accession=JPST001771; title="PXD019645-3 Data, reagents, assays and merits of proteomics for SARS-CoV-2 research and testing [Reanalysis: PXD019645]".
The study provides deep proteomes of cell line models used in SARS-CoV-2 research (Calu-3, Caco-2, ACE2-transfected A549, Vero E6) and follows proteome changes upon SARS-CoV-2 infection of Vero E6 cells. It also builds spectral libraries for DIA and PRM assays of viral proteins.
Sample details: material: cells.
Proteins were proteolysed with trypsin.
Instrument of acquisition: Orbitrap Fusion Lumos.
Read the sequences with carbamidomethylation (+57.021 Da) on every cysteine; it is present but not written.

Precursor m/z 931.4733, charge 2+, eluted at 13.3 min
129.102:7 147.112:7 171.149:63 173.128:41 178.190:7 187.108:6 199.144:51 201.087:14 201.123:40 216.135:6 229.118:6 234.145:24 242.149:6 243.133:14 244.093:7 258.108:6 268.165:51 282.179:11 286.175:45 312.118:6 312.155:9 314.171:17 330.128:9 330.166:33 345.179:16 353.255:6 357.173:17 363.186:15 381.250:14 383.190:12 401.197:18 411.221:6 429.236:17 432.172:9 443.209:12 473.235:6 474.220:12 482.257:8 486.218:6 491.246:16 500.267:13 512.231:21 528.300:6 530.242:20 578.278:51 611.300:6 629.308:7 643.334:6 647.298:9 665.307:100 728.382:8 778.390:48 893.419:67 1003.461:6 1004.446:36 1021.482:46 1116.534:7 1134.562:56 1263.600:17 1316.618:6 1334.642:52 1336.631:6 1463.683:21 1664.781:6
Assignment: VVSLEAELQDISSQESK
Probability correct: 0.99
Modifications: none
Formula: C78H132N20O32
Calculated monoisotopic mass: 1860.9317 Da
Error: +0.2 ppm
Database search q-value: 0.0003
Neutral mass: 1860.932 Da
Interpreted peaks: {"y1-H2O": 129.102, "y1": 147.112, "a2": 171.149, "int. SL-CO": 173.128, "int. VS": 187.108, "b2": 199.144, "int. EA": 201.087, "int. SL": 201.123, "y2-H2O": 216.135, "int. DI": 229.118, "y2": 234.145, "int. LQ": 242.149, "int. LE": 243.133, "int. QD": 244.093, "int. QE": 258.108, "b3-H2O": 268.165, "b3": 286.175, "int. EAE-H2O": 312.118, "int. SLE-H2O": 312.155, "int. LEA": 314.171, "int. EAE": 330.128, "int. SLE": 330.166, "y3-H2O": 345.179, "int. LQD": 357.173, "y3": 363.186, "b4-H2O": 381.250, "int. VSLE": 429.236, "int. SSQE": 432.172, "y4-H2O": 473.235, "y4-NH3": 474.220, "int. ELQD": 486.218, "y4": 491.246, "b5": 528.300, "y5": 578.278, "y6-H2O": 647.298, "y6": 665.307, "b7": 728.382, "y7": 778.390, "y8": 893.419, "y9-H2O": 1003.461, "y9-NH3": 1004.446, "y9": 1021.482, "y10": 1134.562, "y11": 1263.600, "y12-H2O": 1316.618, "y12": 1334.642, "y13": 1463.683}